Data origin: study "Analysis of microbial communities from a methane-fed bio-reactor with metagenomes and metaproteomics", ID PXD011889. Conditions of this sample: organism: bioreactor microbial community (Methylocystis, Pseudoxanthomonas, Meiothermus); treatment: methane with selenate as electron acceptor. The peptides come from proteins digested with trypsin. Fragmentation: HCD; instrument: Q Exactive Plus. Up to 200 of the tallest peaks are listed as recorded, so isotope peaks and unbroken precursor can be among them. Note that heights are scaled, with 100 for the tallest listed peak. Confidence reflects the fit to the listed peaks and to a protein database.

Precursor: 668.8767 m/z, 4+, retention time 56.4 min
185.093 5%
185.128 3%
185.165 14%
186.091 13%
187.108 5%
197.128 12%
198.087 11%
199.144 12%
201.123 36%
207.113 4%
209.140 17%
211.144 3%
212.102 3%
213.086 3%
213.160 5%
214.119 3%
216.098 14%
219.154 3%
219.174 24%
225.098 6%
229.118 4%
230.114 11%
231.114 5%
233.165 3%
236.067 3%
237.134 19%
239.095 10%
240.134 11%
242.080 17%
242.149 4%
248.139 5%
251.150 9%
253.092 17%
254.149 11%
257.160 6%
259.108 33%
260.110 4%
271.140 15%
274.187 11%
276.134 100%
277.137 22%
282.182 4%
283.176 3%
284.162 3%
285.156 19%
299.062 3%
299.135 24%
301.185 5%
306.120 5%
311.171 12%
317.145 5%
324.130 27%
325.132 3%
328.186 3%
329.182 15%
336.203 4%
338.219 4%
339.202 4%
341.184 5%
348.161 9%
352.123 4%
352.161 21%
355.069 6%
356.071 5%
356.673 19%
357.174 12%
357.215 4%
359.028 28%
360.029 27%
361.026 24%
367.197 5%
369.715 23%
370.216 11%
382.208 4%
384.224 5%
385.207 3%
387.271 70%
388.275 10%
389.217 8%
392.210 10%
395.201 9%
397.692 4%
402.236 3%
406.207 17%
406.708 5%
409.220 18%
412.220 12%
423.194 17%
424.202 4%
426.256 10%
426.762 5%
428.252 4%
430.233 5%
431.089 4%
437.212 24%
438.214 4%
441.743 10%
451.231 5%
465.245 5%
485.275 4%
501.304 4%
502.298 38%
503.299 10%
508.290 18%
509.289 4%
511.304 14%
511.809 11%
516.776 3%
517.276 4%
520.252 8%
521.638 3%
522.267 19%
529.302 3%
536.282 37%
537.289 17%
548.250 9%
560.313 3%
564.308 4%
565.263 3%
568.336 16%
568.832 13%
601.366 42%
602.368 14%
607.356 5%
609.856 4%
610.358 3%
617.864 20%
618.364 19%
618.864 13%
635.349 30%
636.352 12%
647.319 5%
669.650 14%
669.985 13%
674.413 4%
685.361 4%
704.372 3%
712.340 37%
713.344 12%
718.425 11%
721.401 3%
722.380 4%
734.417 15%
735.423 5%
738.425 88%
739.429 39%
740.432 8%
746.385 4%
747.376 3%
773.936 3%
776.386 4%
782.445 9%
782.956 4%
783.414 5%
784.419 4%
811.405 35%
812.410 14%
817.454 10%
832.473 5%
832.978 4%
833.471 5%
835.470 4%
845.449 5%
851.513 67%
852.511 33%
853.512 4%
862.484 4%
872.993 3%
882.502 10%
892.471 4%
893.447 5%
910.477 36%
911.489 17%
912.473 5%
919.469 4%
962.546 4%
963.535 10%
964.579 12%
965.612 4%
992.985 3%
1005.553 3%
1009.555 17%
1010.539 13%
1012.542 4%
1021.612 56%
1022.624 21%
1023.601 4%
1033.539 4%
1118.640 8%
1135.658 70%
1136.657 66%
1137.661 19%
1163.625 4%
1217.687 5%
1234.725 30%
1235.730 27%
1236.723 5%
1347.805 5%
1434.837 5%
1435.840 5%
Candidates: {"FQLADHVVVTGASLVNGLLHVDLVR": "almost certain"}
PTMs: none; Chemical formula: C121H198N34O34; Calculated mass: 2671.4810 Da; Matched intensity: 68%; Cleavages seen: 18 of 24; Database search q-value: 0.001; Precursor neutral mass: 2671.478 Da
Fragment assignments: {"274.187": "y2", "387.271": "y3", "502.298": "y4", "601.366": "y5", "301.185": "y5²⁺", "738.425": "y6", "369.715": "y6²⁺", "851.513": "y7", "426.256": "y7²⁺", "1021.612": "y9", "511.304": "y9²⁺", "1135.658": "y10", "568.336": "y10²⁺", "1234.725": "y11", "617.864": "y11²⁺", "1347.805": "y12", "674.413": "y12²⁺", "1434.837": "y13", "521.638": "y15³⁺", "832.473": "y16²⁺", "276.134": "b2", "389.217": "b3", "712.340": "b6", "356.673": "b6²⁺", "811.405": "b7", "406.207": "b7²⁺", "910.477": "b8", "1009.555": "b9", "257.160": "y2-NH3", "485.275": "y4-NH3", "721.401": "y6-NH3", "1118.640": "y10-NH3", "1217.687": "y11-NH3", "259.108": "b2-NH3", "348.161": "b6-NH3²⁺", "397.692": "b7-NH3²⁺", "892.471": "b8-H2O", "893.447": "b8-NH3", "248.139": "a2", "783.414": "a7", "185.128": "int LA", "185.165": "int LV-CO", "198.087": "int GAS-H2O", "199.144": "int VV", "201.123": "int VT", "209.140": "int HV-CO", "212.102": "int TGA-H2O", "213.160": "int LV", "214.119": "int VN", "216.098": "int GAS", "225.098": "int DH-CO", "229.118": "int DL", "230.114": "int TGA", "237.134": "int HV", "242.149": "int QL", "251.150": "int LH", "253.092": "int DH", "271.140": "int VNG", "285.156": "int NGL", "317.145": "int TGAS", "324.130": "int ADH", "328.186": "int VDL", "329.182": "int VTGA", "336.203": "int HVV", "352.161": "int DHV", "357.215": "int VVTG", "384.224": "int LVNG", "423.194": "int ADHV", "437.212": "int LADH", "451.231": "int DHVV", "465.245": "int LHVD", "260.110": "b2-NH3 isotope", "277.137": "b2 isotope", "325.132": "int ADH isotope", "357.174": "b6²⁺ isotope", "370.216": "y6²⁺ isotope", "388.275": "y3 isotope", "406.708": "b7²⁺ isotope", "426.762": "y7²⁺ isotope", "438.214": "int LADH isotope", "503.299": "y4 isotope", "511.809": "y9²⁺ isotope", "568.832": "y10²⁺ isotope", "602.368": "y5 isotope", "618.364": "y11²⁺ isotope", "618.864": "y11²⁺ 2nd isotope", "713.344": "b6 isotope", "739.429": "y6 isotope", "740.432": "y6 2nd isotope", "784.419": "a7 isotope", "812.410": "b7 isotope", "832.978": "y16²⁺ isotope", "852.511": "y7 isotope", "853.512": "y7 2nd isotope", "1022.624": "y9 isotope", "1136.657": "y10 isotope", "1137.661": "y10 2nd isotope", "1235.730": "y11 isotope", "1236.723": "y11 2nd isotope", "1435.840": "y13 isotope"}